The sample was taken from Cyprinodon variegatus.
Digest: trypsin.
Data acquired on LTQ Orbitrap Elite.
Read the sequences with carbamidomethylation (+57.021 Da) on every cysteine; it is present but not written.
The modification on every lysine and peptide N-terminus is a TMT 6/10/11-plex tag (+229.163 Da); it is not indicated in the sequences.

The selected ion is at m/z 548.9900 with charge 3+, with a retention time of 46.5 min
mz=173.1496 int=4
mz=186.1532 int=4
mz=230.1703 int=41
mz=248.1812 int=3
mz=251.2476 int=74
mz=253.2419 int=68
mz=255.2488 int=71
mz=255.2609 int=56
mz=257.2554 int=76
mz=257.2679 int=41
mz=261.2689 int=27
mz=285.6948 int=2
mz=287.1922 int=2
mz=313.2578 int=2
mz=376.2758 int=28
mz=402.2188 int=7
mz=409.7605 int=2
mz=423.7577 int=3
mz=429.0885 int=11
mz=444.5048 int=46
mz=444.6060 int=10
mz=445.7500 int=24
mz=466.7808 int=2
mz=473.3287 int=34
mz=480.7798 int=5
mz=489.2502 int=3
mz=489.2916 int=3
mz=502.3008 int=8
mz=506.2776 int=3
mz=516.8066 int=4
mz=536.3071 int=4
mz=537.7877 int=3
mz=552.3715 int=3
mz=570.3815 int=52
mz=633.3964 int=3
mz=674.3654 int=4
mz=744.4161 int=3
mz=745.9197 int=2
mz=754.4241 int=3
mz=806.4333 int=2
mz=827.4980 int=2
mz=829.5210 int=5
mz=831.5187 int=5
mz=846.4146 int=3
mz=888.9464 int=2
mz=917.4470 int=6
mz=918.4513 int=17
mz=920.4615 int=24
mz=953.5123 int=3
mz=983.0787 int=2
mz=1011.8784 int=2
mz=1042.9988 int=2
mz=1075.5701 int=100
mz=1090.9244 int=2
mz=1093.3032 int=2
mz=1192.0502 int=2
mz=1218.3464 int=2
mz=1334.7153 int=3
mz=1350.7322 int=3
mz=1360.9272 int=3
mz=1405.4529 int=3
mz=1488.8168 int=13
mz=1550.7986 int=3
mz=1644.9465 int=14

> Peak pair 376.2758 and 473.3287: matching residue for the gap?
Gap of 97.0529 observed, consistent with residue mass 97.0528 for proline (P).

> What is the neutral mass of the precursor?
1643.948 Da, calculated as (m/z − 1.00728) × 3.

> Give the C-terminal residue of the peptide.
It is lysine (K).

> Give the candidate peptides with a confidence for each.
GDSKNDPPK
Certainty: firm

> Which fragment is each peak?
230.17 (whole tag), 285.69 (y3++), 287.19 (b1), 376.28 (y1), 402.22 (b2), 423.76 (b4++), 473.33 (y2), 480.78 (b5++), 489.25 (b3), 552.37 (y3-H2O), 570.38 (y3), 674.37 (int(DSKN)), 1075.57 (b6), 1644.95 (p)

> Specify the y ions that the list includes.
y1, y2 and y3.